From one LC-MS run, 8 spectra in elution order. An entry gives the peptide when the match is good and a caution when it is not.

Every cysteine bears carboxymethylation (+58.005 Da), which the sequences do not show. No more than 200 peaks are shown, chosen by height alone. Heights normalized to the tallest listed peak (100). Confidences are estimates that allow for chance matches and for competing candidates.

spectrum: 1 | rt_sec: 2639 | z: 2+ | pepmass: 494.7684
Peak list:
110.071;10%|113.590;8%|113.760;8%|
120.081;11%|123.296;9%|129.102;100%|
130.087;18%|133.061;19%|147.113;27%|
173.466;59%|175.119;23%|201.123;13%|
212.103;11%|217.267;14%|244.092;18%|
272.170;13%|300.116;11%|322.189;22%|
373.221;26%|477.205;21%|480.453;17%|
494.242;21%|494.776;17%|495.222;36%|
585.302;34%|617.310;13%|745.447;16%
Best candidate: none found

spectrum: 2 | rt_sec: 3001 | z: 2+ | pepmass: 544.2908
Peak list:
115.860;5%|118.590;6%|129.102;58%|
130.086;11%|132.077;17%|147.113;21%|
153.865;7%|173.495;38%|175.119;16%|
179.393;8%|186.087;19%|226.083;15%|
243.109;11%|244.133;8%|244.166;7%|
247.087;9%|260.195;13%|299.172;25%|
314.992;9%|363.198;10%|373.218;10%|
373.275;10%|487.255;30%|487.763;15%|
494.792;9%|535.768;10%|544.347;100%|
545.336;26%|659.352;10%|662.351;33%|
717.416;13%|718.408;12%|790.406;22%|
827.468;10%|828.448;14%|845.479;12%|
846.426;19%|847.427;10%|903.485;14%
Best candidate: NQQTENLLK, strong
Bond coverage: 6 of 8
Peak identities: 129.102 = y1-H2O | 130.086 = y1-NH3 | 147.113 = y1 | 226.083 = b2-NH3 | 243.109 = b2 | 244.166 = y4++ | 260.195 = y2 | 373.275 = y3 | 535.768 = precursor-NH3++ | 717.416 = y6 | 827.468 = y7-H2O | 828.448 = y7-NH3 | 845.479 = y7

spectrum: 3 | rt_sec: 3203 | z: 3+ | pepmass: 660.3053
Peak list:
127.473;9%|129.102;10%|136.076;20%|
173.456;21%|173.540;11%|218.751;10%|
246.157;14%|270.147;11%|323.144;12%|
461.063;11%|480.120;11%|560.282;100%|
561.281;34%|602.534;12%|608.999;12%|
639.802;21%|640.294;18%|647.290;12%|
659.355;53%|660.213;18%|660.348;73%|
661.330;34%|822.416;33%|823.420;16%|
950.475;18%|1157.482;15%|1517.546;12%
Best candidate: not identified

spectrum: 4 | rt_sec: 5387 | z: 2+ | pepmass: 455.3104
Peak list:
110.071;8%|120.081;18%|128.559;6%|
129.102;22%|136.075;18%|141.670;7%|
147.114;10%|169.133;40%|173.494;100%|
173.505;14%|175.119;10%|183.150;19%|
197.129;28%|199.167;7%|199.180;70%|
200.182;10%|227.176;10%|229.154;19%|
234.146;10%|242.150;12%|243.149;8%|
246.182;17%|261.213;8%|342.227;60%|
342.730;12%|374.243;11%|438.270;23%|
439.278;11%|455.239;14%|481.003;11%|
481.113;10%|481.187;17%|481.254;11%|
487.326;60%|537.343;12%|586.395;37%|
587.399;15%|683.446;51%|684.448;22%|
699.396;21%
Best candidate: LIPVLQVK, strong
Bond coverage: 6 of 7
Peak identities: 129.102 = y1-H2O | 147.114 = y1 | 169.133 = internal PV-CO | 197.129 = internal PV | 199.180 = a2 | 200.182 = a2 13C | 227.176 = b2 | 229.154 = y2-NH3 | 242.150 = internal LQ | 246.182 = y2 | 342.227 = y6++ | 342.730 = y6++ 13C | 374.243 = y3 | 438.270 = internal PVLQ | 439.278 = internal PVLQ 13C | 487.326 = y4 | 537.343 = internal PVLQV | 586.395 = y5 | 587.399 = y5 13C | 683.446 = y6 | 684.448 = y6 13C

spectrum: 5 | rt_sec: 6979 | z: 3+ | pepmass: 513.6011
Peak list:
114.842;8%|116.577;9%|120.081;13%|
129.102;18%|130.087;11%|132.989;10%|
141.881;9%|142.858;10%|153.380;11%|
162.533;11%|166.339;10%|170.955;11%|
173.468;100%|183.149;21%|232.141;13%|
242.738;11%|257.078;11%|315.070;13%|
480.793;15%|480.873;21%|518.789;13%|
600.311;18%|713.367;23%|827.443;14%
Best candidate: none found

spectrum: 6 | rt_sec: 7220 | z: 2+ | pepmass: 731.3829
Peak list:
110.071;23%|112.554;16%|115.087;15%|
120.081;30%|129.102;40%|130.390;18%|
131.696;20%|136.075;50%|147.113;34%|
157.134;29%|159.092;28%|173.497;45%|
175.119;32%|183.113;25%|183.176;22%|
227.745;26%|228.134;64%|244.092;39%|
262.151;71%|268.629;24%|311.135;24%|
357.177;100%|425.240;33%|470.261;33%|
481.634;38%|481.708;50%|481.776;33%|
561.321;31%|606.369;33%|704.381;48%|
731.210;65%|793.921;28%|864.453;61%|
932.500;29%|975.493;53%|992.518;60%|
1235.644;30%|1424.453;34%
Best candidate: none found

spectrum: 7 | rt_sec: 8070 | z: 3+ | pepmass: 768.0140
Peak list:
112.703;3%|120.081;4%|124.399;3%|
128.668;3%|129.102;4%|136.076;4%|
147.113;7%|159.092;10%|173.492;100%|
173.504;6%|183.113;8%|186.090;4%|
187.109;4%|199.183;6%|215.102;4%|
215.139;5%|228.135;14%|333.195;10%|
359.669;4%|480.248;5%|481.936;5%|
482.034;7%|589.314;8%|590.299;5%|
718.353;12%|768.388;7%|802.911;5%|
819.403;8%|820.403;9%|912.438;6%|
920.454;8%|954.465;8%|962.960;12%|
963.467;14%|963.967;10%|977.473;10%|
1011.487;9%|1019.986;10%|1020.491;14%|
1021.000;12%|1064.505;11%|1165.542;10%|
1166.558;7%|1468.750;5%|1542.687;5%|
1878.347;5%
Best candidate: unknown

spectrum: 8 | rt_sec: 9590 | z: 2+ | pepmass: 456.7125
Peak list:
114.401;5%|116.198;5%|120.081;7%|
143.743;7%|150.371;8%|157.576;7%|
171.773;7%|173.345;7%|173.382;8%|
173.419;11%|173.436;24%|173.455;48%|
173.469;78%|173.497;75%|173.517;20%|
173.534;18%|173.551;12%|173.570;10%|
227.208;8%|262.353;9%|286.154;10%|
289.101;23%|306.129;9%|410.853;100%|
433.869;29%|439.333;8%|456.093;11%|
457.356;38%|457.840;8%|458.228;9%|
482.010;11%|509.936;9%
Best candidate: unassigned

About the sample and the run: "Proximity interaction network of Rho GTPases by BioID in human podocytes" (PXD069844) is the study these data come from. Species of origin: Homo sapiens. The sample: material: immortalized podocytes, streptavidin pulldown. Enzyme used for proteolysis: trypsin. Recorded on Orbitrap Fusion.